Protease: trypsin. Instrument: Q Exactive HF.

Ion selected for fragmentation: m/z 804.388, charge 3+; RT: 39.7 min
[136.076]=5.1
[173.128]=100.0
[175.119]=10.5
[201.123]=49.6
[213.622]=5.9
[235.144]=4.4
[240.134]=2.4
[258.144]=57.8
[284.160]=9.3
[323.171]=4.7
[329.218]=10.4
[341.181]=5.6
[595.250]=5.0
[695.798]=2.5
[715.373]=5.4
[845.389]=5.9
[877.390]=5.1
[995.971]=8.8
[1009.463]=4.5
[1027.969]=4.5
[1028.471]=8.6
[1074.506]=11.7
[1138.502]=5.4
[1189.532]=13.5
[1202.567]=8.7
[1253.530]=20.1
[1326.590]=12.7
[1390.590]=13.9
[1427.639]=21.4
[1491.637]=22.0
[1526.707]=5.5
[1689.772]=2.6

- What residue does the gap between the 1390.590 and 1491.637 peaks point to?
  It works out to 101.047, which fits threonine (T) (residue mass 101.048).

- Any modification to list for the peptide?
  Yes. Modification entry: deamidation on Q13 and oxidation on M19.

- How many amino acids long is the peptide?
  22 residues long.

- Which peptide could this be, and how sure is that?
  SLGVTTVYVTHDQ[+0.9840]TEALTM[+15.9949]GDR
Match probability: 98%

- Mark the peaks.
  imm Y 136.076; a2 173.128; y1 175.119; b2 201.123; b3-H2O 240.134; b3 258.144; y5 595.250; y12^2+ 695.798; y7-CH4SO 715.373; y15-CH4SO^2+ 845.389; y15^2+ 877.390; y18-CH4SO^2+ 995.971; y9 1009.463; y18^2+ 1027.969; y18^2+ isotope 1028.471; y10-CH4SO 1074.506; y10 1138.502; y11-CH4SO 1189.532; y11 1253.530; y12-CH4SO 1326.590; y12 1390.590; y13-CH4SO 1427.639; y13 1491.637; y14-CH4SO 1526.707; y15-CH4SO 1689.772

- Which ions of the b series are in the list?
  b2 and b3.

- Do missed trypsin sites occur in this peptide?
  None present.

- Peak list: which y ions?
  y1, y5, y9, y10, y11, y12, y13, y15 and y18.